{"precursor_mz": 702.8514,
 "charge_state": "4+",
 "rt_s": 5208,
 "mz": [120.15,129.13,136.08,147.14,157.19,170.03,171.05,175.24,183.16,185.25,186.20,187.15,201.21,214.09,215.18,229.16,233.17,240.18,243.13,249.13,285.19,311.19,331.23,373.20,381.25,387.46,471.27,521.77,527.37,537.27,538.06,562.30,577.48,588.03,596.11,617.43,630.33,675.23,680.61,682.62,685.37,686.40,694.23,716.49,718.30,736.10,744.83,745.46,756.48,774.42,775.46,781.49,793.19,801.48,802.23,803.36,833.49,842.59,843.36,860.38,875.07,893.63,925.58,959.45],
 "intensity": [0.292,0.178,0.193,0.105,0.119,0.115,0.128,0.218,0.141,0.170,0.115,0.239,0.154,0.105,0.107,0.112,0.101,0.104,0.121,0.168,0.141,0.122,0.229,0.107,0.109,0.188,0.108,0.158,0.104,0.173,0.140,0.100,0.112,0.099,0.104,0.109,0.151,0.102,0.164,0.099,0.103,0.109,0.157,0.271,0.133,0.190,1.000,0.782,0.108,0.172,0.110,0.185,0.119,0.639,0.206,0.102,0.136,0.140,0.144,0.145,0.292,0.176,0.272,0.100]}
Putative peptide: QGVLEEFGVTM(+15.99)IGATADAIDKAEDRR
Confidence: 0.99
Modified residues: oxidation on M11
Formula: C118H194N34O43S
Precursor mass error: +0.2 ppm
Intensity explained: 36%
Cleavages seen: 11 of 25
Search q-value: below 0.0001
Stretches of unproven order: Q1-V3, L4-E5, E6-G8, A14-D20, K21-D24
Identified fragments:
m/z 120.15: imm F
m/z 175.24: y1
m/z 285.19: b3
m/z 331.23: y2
m/z 381.25: b4-NH3
m/z 527.37: b5
m/z 716.49: y13++
m/z 744.83: y14++
m/z 774.42: y6
m/z 801.48: y15++
m/z 843.36: b8-NH3
m/z 860.38: b8
m/z 875.07: y16++
m/z 925.58: y17++
m/z 959.45: b9

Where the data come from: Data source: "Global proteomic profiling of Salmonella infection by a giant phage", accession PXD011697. The sample under study is from Salmonella phage SPN3US. Experimental condition: material: cells; medium: M9CA medium with glucose. The enzyme used for digestion was trypsin. The mass spectrometer used for acquisition was Orbitrap Fusion Lumos. Low-resolution MS/MS; allow 0.5 m/z on fragment masses.